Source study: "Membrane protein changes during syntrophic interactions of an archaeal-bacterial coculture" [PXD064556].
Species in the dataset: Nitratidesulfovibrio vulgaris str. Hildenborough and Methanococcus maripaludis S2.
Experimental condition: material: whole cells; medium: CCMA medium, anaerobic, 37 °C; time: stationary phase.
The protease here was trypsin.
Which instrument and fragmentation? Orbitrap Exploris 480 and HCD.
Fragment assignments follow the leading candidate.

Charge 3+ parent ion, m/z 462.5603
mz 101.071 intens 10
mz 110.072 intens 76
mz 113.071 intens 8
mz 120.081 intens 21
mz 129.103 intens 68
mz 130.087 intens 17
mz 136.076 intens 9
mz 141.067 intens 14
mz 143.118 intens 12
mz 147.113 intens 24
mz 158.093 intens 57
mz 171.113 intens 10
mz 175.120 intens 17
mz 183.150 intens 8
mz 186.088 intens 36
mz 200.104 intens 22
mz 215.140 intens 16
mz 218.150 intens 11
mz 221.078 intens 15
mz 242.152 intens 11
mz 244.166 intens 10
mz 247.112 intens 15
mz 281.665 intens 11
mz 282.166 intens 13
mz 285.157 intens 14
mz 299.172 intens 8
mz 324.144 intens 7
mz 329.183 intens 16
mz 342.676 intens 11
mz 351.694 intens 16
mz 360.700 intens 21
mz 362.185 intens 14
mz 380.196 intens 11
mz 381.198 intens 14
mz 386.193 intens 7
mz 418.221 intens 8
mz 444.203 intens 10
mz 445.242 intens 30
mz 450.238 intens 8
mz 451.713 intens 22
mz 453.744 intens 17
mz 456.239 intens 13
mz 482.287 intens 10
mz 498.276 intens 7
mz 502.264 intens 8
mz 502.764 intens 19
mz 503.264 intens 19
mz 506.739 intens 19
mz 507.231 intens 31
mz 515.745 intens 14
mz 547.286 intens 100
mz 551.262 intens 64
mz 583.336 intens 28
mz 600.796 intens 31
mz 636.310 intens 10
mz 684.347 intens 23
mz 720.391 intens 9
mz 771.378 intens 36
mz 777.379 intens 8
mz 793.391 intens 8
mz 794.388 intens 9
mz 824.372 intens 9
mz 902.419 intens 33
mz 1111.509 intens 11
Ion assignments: 175.120: y(1), 547.286: y(5), 684.347: y(6), 342.676: y(6)^2, 771.378: y(7), 386.193: y(7)^2, 902.419: y(8), 451.713: y(8)^2, 515.745: y(9)^2, 551.262: y(10)^2, 600.796: y(11)^2, 636.310: y(12)^2, 186.088: b(2), 285.157: b(3), 506.739: y(9)-H2O^2, 507.231: y(9)-NH3^2, 158.093: a(2), 143.118: int(AV-CO), 171.113: int(AV), 200.104: int(AQ), 242.152: int(AVA), 299.172: int(VAQ), 101.071: immonium Q, 110.072: immonium H
Best candidate: NAVAQMSHPTSSR, probability 99%
Mods: none
Calculated monoisotopic mass: 1384.6517 Da
Error: +5.3 ppm
Share of listed intensity explained: 53%
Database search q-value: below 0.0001
From protein: Tetratricopeptide repeat protein (DVU_0399, Q72F16)
Position in protein: 245-257
Protein's organism: Nitratidesulfovibrio vulgaris